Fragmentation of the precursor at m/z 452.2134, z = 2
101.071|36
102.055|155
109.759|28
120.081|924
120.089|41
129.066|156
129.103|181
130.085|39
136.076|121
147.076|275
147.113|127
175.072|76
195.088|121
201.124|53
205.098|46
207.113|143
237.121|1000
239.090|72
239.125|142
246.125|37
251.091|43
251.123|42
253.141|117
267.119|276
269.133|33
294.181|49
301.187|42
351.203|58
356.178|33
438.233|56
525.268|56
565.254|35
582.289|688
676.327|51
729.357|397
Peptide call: SSFGSSGFK, probability 99%
Mods: none | Theoretical neutral mass: 902.4134 Da | Error: -1.3 ppm | Intensity explained: 52% | Protein: ABC-type transport system, permease (CD630_15290, Q18C49) | Location: 25-33 | Protein's organism: Clostridioides difficile | Measured neutral mass: 902.412 Da | Order not shown by the fragments: none
Peak labels: y1 = 147.113 | y2 = 294.181 | y3 = 351.203 | y4 = 438.233 | y5 = 525.268 | y6 = 582.289 | y7 = 729.357 | b2 = 175.072 | y1-H2O = 129.103 | y1-NH3 = 130.085 | y7-H2O^2 = 356.178 | a2 = 147.076 | int FG = 205.098 | F immonium = 120.081

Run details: The sample comes from Clostridioides difficile 630. Protease for the digest: trypsin. Fragmentation technique: HCD.